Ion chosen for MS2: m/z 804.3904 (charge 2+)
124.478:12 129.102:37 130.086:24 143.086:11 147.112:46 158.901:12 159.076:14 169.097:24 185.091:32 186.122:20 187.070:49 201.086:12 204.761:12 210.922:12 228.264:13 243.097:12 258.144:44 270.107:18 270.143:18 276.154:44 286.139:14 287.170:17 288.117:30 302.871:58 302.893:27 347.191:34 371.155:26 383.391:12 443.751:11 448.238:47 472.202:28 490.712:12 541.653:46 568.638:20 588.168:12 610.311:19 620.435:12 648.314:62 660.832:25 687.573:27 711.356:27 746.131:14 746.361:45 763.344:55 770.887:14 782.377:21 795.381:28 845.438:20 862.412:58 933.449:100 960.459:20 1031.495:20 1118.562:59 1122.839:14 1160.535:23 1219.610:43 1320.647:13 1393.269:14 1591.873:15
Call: GETTTK[Carbamidomethyl]AVDAETAEK (90%)
Modified residues: carbamidomethylation on K6
Elemental formula: C65H110N18O29
Precursor mass error: -1.5 ppm
From protein: Immunoglobulin G-binding protein G (spg, P06654)
Protein positions: 310-324
Taxon: Streptococcus sp.
Observed mass: 1606.766 Da
Stretches of unproven order: G1-E2
Peaks accounted for: 147.112 y1 +K | 276.154 y2 +E | 347.191 y3 +A | 448.238 y4 +T | 648.314 y6 +AE | 763.344 y7 +D | 862.412 y8 +V | 933.449 y9 +A | 1118.562 y10 +K[Carbamidomethyl] | 1219.610 y11 +T | 610.311 y11 2+ | 1320.647 y12 +T | 660.832 y12 2+ | 711.356 y13 2+ +T | 187.070 b2 +GE | 288.117 b3 +T | 746.361 b7 | 845.438 b8 +V | 960.459 b9 +D | 1031.495 b10 +A | 1160.535 b11 +E | 129.102 y1-H2O | 130.086 y1-NH3 | 258.144 y2-H2O | 270.107 b3-H2O | 371.155 b4-H2O | 472.202 b5-H2O | 159.076 a2 | 795.381 p-H2O 2+ | 201.086 AE internal | 286.139 AVD internal | 287.170 TK[Carbamidomethyl] internal

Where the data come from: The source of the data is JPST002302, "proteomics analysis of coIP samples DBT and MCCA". The biological material was derived from Mus musculus. Conditions of this sample: treatment: anti-DBT antibody pull-down. Proteins were digested with trypsin. Peptides were fragmented with HCD and the spectra were recorded on Q Exactive.